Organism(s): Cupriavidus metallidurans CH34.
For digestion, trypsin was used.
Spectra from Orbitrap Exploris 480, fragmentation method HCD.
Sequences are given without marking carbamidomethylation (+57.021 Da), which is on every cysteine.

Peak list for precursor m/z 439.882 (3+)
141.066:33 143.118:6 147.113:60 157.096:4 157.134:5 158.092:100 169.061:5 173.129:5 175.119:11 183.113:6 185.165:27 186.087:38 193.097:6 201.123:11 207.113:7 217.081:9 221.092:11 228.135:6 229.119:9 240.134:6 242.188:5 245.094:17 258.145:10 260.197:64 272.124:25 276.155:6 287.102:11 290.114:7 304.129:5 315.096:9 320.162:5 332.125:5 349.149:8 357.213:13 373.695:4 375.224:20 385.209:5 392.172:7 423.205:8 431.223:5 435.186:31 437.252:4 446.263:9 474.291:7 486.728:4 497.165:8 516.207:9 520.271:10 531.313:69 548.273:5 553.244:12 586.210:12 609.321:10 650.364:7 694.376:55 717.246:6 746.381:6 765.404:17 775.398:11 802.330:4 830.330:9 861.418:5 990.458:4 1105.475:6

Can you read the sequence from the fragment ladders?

The neutral mass is 1316.624 Da for the 3+ precursor at m/z 439.882.

Starting from water plus a proton (19.018), the y series reads from the C-terminus:
y1 147.113: +128.095 = K
y2 276.155: +129.042 = E
y4 446.263: +170.108 = perhaps A + V, or G + L/I (order unknown)
y5 609.321: +163.058 = Y
y6 746.381: +137.060 = H
y7 861.418: +115.037 = D
y8 990.458: +129.040 = E
y9 1105.475: +115.017 = D
Final y -> MH+: 212.16 = perhaps L/I + V (order unknown)

Result: <gap 212.16>DEDHY<gap 170.108>EK, incomplete where a mass is shown.

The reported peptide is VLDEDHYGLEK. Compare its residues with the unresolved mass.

212.16 = VL (calculated 212.152)
170.108 = GL (calculated 170.106)
The whole peptide comes to 1316.625 Da, against 1316.624 measured.

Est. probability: 99%
Assignments: y1 = 147.113 | a2 = 185.165 | y9^2 = 553.244 | y5 = 609.321 | y2-H2O = 258.145 | y4 = 446.263 | y6 = 746.381 | y9 = 1105.475 | y2 = 276.155 | y7 = 861.418 | y6^2 = 373.695 | y8 = 990.458 | y8-H2O^2 = 486.728